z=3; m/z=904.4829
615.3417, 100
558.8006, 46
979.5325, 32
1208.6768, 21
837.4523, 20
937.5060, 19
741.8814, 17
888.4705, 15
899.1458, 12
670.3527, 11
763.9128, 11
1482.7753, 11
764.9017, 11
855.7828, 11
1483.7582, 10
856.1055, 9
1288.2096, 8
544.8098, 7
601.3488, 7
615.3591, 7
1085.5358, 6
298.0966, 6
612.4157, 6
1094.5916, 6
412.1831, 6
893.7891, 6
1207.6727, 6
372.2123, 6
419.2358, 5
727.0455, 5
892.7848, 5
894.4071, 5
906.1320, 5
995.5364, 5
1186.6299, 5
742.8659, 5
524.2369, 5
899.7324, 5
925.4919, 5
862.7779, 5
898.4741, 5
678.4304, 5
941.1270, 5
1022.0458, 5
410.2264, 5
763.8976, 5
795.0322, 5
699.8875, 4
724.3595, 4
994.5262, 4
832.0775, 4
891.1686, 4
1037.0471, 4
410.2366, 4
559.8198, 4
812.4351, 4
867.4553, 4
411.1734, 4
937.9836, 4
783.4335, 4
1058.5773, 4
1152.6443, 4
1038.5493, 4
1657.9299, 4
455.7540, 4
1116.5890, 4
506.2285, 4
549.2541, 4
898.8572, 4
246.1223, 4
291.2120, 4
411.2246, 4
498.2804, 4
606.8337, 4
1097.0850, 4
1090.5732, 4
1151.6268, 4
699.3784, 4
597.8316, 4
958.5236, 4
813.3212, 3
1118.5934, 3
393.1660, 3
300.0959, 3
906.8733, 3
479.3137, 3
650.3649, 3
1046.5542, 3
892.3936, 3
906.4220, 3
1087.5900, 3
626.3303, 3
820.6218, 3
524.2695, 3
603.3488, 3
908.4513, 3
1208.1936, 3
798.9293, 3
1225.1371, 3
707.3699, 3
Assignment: HC[+57.0215]LLVTLAAHLPAEFTPAVHASLDK
Confidence: high
Modified residues: carbamidomethylation on C2
Calculated monoisotopic mass: 2710.4265 Da
Error: +0.1 ppm
Bonds covered: 13 of 24
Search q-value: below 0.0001
Source protein: Hemoglobin subunit alpha (HBA1, P69905)
Residues: 104-128
Organism: Homo sapiens
Observed mass: 2710.427 Da
Order taken from the database: H1-C2, V5-T6, P12-A13, P17-V19, H20-K25
Ions assigned:
298.0966 → b2
393.1660 → b3-H2O
410.2264 → b7-H2O 2+
411.1734 → b3
411.2246 → internal-LPAE
419.2358 → b7 2+
524.2695 → b4
558.8006 → b10 2+
615.3417 → b11 2+
670.3527 → y6
699.3784 → b13 2+
741.8814 → y14 2+
763.9128 → b14 2+
837.4523 → b7
898.4741 → p-H2O 3+
937.5060 → y9
937.9836 → y18 2+
979.5325 → b9
994.5262 → y19 2+
1038.5493 → y10
1094.5916 → y21 2+
1116.5890 → b10
1207.6727 → y23 2+
1482.7753 → y14

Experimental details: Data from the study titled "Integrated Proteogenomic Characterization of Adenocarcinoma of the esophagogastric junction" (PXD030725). Sampled organism(s): Homo sapiens. Sample conditions: material: esophagogastric junction tissue. Digested with trypsin. Measurements were performed with autoflex as the instrument.